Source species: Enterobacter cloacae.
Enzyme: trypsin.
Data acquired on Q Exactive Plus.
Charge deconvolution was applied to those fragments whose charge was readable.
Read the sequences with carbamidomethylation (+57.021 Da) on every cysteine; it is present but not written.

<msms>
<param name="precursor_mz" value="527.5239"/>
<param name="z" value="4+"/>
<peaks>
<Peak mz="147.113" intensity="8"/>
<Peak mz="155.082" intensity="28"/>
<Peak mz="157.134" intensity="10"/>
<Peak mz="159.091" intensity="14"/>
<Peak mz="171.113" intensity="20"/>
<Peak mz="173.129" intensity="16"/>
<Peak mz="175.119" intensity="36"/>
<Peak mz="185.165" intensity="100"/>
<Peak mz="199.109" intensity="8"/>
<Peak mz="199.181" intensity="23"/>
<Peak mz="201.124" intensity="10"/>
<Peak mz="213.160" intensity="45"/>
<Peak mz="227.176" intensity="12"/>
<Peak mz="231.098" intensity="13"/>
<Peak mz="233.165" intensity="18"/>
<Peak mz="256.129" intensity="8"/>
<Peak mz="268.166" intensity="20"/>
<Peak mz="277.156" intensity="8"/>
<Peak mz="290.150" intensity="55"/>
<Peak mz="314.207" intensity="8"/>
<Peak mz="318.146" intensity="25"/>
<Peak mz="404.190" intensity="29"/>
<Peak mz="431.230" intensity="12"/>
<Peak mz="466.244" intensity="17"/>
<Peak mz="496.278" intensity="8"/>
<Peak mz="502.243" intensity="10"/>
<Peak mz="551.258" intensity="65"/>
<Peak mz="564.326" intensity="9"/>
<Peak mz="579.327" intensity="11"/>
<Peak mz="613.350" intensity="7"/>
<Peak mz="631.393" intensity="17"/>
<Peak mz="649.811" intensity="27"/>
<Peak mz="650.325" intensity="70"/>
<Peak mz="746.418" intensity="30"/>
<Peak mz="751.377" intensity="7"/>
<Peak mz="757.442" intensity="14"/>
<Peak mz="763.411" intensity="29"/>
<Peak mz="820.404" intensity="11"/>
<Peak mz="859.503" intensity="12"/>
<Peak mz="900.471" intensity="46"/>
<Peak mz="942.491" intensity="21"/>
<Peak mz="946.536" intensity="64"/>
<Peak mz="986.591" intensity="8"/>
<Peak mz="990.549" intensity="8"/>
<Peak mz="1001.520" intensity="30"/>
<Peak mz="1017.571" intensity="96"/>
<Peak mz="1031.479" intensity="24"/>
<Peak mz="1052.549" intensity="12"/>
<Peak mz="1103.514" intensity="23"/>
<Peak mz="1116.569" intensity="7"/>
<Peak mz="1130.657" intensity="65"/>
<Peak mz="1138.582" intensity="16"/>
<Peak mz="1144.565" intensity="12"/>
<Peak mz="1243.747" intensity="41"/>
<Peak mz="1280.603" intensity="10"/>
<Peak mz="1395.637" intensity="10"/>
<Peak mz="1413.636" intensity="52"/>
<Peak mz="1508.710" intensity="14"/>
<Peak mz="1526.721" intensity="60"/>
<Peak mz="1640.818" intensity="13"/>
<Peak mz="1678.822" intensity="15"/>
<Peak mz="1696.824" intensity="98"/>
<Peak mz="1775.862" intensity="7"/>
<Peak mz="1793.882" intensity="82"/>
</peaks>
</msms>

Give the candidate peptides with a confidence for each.
LVTPGLIDCHTHLVFGGDR
Confidence: secure

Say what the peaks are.
int. PG 155.082, int. GL 171.113, int. VT-28 173.129, y1 175.119, a2 185.165, int. TP 199.109, int. LI-28 199.181, int. VT 201.124, b2 213.160, int. LI 227.176, int. TPG 256.129, int. PGL 268.166, y2 290.150, b3 314.207, y4 404.190, int. PGLID 496.278, y5 551.258, y11(2+) 649.811, y6 650.325, y7 763.411, y14(2+) 820.404, y8 900.471, y9 1001.520, y10 1138.582, y11-18 1280.603, y12-18 1395.637, y12 1413.636, y13-18 1508.710, y13 1526.721, y15-18 1678.822, y15 1696.824, y16-18 1775.862, y16 1793.882

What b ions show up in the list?
b2 and b3.